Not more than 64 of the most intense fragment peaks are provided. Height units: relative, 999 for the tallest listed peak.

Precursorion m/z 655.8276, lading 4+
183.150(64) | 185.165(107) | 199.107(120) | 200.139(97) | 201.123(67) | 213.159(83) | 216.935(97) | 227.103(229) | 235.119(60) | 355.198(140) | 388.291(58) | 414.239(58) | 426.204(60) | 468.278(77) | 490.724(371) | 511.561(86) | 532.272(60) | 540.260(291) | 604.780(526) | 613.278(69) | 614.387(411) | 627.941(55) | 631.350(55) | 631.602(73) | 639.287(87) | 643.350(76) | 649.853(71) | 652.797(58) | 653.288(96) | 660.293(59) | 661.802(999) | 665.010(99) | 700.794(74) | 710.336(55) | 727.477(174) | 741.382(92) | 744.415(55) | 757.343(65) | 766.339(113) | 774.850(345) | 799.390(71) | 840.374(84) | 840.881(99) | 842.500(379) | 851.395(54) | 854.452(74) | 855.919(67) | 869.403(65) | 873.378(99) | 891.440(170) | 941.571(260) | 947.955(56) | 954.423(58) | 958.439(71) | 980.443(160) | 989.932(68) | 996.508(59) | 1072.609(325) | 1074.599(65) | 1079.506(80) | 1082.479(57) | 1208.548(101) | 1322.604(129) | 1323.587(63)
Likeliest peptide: HAREVEEEVENPEMVDLPEKLK
Probability correct: 0.99
Modifications: none
Chemical formula: C112H182N30O40S
Theoretical neutral mass: 2619.2850 Da
Precursor error: -1.4 ppm
Share of listed intensity explained: 68%
Backbone bonds with an ion: 12 of 21
From protein: Metastasis-associated protein MTA1 isoform 11 (Mta1, M1VHG6)
Order taken from the database: H1-E7, P18-E19, K20-K22
Assigned peaks: 388.291 -> y3 +KLK, 614.387 -> y5 +PE, 727.477 -> y6 +L, 842.500 -> y7 +D, 941.571 -> y8 +V, 1072.609 -> y9 +M, 649.853 -> y11++ +PE, 851.395 -> b7, 426.204 -> b7++, 980.443 -> b8 +E, 490.724 -> b8++, 1079.506 -> b9 +V, 540.260 -> b9++, 1208.548 -> b10 +E, 604.780 -> b10++, 1322.604 -> b11 +N, 661.802 -> b11++, 710.336 -> b12++ +P, 774.850 -> b13++ +E, 840.374 -> b14++ +M, 652.797 -> b11-H2O++, 653.288 -> b11-NH3++, 766.339 -> b13-NH3++, 199.107 -> int. PE-CO, 227.103 -> int. PE, 355.198 -> int. PEK, 840.881 -> b14++ M+1

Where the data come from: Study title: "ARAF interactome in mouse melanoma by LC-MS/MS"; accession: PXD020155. Sample organism: Mus musculus. Recorded for this sample: strain: NRAS-mutated mouse melanoma cells; material: cultured melanoma cells; medium: HAM F-12 with 10% fetal bovine serum; extract: anti-ARAF immunoprecipitation, on-bead tryptic digest. The peptides come from proteins digested with trypsin. Measured on Q Exactive HF-X (HCD).